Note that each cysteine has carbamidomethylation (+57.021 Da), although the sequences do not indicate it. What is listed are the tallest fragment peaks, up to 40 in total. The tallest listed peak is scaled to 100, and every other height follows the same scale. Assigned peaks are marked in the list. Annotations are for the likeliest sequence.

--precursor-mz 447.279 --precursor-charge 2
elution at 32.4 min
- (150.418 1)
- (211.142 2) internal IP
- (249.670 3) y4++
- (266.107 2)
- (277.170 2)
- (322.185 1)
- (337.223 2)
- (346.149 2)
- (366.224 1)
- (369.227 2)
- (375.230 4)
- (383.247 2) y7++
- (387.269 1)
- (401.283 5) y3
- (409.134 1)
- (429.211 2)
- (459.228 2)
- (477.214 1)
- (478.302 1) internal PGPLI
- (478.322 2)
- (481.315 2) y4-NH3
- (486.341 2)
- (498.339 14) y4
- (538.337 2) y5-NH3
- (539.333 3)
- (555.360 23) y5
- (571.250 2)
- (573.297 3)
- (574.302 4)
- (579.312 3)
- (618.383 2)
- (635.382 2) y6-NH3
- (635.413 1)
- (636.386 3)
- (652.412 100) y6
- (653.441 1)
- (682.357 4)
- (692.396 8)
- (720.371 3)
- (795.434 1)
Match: GAIPGPLIR
How sure: 0.99
PTMs: none
Molecular formula: C41H72N12O10
Calculated monoisotopic mass: 892.5494 Da
Explained intensity: 70%
From protein: Multicopper oxidase PcoA (CCNA_01015, A0A0H3C598)
Location: 67-75
Protein's organism: Caulobacter vibrioides
Order taken from the database: G1-A2, L7-R9

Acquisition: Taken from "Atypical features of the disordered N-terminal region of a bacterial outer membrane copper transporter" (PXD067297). The sample was obtained from Caulobacter vibrioides NA1000. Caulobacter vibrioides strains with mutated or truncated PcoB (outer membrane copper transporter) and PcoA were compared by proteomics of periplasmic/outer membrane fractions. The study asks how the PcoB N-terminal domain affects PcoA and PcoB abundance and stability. Experimental condition: strain: NA1000; medium: PYE. Cleaved with trypsin. The instrument in this experiment was timsTOF Pro.